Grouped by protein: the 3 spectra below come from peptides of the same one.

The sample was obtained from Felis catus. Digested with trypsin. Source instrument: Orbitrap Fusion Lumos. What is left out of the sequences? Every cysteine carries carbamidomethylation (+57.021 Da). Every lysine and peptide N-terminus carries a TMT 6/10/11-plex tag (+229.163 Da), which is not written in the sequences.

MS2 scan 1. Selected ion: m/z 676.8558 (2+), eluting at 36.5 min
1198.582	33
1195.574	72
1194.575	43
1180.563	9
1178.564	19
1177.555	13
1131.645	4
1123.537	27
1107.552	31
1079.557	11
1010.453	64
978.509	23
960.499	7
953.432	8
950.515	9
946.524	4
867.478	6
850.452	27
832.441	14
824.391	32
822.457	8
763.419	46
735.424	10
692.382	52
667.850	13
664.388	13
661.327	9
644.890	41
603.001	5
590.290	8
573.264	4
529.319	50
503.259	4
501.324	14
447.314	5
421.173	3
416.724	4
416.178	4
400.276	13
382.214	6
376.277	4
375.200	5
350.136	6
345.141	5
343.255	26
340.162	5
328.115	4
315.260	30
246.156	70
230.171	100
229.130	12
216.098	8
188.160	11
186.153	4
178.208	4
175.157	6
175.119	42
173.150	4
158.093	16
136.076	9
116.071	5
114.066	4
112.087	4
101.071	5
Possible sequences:
- LGEYASQEAR 99%
Peaks accounted for:
- 101.071: immonium Q
- 112.087: immonium R-NH3
- 136.076: immonium Y
- 158.093: y1-NH3
- 175.119: y1
- 216.098: int(SQ)
- 229.130: y2-NH3
- 230.171: cleaved tag
- 246.156: y2
- 315.260: a1
- 343.255: b1
- 345.141: int(SQE)
- 350.136: int(GEY)
- 375.200: y3
- 400.276: b2
- 416.178: int(ASQE)
- 421.173: int(GEYA)
- 501.324: a3
- 503.259: y4
- 529.319: b3
- 573.264: y5-NH3
- 590.290: y5
- 661.327: y6
- 664.388: a4
- 667.850: precursor-H2O++
- 692.382: b4
- 735.424: a5
- 763.419: b5
- 822.457: a6
- 824.391: y7
- 832.441: b6-H2O
- 850.452: b6
- 950.515: a7
- 953.432: y8
- 960.499: b7-H2O
- 978.509: b7
- 1010.453: y9
- 1079.557: a8
- 1107.552: b8

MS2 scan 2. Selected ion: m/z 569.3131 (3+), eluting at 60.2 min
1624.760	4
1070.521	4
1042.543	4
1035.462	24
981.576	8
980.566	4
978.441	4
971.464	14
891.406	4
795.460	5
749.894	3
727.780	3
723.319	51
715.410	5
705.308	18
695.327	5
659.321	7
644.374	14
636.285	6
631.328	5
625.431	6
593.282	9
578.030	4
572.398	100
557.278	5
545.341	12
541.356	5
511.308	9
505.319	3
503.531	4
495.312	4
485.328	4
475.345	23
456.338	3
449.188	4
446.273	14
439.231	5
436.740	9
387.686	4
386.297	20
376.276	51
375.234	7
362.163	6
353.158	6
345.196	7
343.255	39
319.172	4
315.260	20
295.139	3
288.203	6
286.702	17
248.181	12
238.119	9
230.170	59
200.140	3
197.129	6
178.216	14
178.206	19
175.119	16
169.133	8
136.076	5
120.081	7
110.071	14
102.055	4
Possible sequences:
- DM[Oxidation]SGSPASGVPVK 99%
Peaks accounted for:
- 230.170: cleaved tag
- 286.702: y3++
- 345.196: b1
- 376.276: y1
- 475.345: y2
- 572.398: y3
- 636.285: b4
- 659.321: b5-CH4SO
- 695.327: a5
- 705.308: b5-H2O
- 723.319: b5
- 891.406: b7
- 971.464: b9-CH4SO
- 978.441: b8
- 1035.462: b9

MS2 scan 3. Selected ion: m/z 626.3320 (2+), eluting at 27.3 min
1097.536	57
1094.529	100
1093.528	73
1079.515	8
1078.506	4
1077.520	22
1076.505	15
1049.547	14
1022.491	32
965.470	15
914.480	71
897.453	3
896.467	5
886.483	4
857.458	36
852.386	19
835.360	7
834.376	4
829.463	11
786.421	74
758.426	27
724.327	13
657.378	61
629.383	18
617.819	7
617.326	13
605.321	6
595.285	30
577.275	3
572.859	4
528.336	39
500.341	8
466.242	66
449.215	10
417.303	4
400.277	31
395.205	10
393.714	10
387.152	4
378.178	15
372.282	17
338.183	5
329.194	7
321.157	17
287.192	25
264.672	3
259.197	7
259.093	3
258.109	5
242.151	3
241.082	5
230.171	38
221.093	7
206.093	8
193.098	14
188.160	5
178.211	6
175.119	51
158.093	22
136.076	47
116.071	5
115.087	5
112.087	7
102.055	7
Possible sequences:
- GLQEEAGYR 99%
Peaks accounted for:
- 102.055: immonium E
- 112.087: immonium R-NH3
- 136.076: immonium Y
- 158.093: y1-NH3
- 175.119: y1
- 193.098: int(GY-CO)
- 221.093: int(GY)
- 230.171: cleaved tag
- 241.082: int(EE-H2O)
- 242.151: int(LQ)
- 258.109: int(QE)
- 259.093: int(EE)
- 259.197: a1
- 287.192: b1
- 321.157: y2-NH3
- 338.183: y2
- 372.282: a2
- 378.178: y3-NH3
- 387.152: int(QEE)
- 395.205: y3
- 400.277: b2
- 449.215: y4-NH3
- 466.242: y4
- 500.341: a3
- 528.336: b3
- 577.275: y5-H2O
- 595.285: y5
- 617.326: precursor-H2O++
- 617.819: precursor-NH3++
- 629.383: a4
- 657.378: b4
- 724.327: y6
- 758.426: a5
- 786.421: b5
- 829.463: a6
- 834.376: y7-H2O
- 835.360: y7-NH3
- 852.386: y7
- 857.458: b6
- 886.483: a7
- 896.467: b7-H2O
- 897.453: b7-NH3
- 914.480: b7
- 965.470: y8

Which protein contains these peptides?
C4a anaphylatoxin (A0ABI7YU38).